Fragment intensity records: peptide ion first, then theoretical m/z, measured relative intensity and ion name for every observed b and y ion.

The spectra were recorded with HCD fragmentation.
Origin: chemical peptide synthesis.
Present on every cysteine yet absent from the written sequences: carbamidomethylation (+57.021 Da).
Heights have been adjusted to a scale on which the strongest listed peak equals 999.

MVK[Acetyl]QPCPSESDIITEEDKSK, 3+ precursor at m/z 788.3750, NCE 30
147.113 30 y1
231.116 70 b2
234.145 70 y2
362.240 90 y3
401.222 549 b3
418.703 10 y7++
475.245 40 y8++
477.267 60 y4
529.280 210 b4
606.309 90 y5
697.338 10 y12++
735.352 90 y6
740.854 20 y13++
786.364 100 b6
789.381 410 y14++
836.400 380 y7
869.396 180 y15++
917.922 999 y16++
949.484 280 y8
981.952 20 y17++
1062.568 80 y9
1067.004 60 y18++
1177.595 70 y10
1264.627 130 y11
1301.550 40 b11
1393.669 40 y12
1480.701 40 y13
1577.754 310 y14
1834.838 20 y16

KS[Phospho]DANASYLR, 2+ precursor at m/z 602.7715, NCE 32
175.119 344 y1
288.203 82 y2
296.101 82 b2
411.128 49 b3
451.266 115 y3
538.298 311 y4
596.208 16 b5
609.336 393 y5
723.378 442 y6
794.416 770 y7
909.442 999 y8
917.340 33 b8
1076.441 213 y9

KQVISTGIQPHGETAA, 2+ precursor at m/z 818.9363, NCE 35
161.092 30 y2
257.161 270 b2
262.140 20 y3
356.229 450 b3
391.182 10 y4
448.204 30 y5
469.313 250 b4
556.345 60 b5
585.263 240 y6
595.338 50 b11++
623.849 50 b12++
657.393 40 b6
682.315 999 y7
688.370 100 b13++
714.414 70 b7
738.894 60 b14++
774.412 30 b15++
810.374 70 y8
827.499 80 b8
923.458 10 y9
955.557 130 b9
980.480 100 y10
1081.527 100 y11
1168.559 210 y12
1189.669 30 b11
1281.643 110 y13
1380.712 70 y14